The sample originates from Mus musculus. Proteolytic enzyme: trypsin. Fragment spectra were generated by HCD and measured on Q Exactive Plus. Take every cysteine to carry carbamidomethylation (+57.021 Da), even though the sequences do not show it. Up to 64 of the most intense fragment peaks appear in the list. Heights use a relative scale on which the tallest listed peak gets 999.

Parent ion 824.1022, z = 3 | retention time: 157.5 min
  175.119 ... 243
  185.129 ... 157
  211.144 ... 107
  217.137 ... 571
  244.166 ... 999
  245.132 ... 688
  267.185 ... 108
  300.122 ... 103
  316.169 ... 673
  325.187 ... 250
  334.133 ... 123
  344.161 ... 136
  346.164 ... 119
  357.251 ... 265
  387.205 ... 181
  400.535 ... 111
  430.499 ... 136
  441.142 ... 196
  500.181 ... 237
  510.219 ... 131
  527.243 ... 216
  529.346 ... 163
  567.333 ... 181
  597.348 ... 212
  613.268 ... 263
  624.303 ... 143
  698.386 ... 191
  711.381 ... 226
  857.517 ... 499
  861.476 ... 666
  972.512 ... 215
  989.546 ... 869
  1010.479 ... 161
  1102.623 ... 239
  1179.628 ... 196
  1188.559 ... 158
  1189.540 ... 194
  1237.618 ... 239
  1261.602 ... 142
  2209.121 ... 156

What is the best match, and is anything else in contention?
MLAAPINPSDINMIQGNYGLLPK
Probability correct: 99%

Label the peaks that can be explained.
y2 = 244.166; y3 = 357.251; y8 = 861.476; y9 = 989.546; y10 = 1102.623; b2 = 245.132; b3 = 316.169; b4 = 387.205; b6 = 597.348; b7 = 711.381; b10 = 1010.479; b12 = 1237.618; y9-NH3 = 972.512; b21-H2O = 2209.121; a2 = 217.137; int(LA) = 185.129; int(PI) = 211.144; int(PIN) = 325.187; int(PSDIN) = 527.243; int(PINPSD) = 624.303

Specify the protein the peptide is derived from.
Enoyl-[acyl-carrier-protein] reductase, mitochondrial (Mecr, Q9DCS3), residues 77 to 99.

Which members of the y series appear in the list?
y2, y3, y8, y9 and y10.

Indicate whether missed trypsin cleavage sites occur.
There are none.

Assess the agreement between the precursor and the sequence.
Expected m/z 824.0993; deviation +3.6 ppm.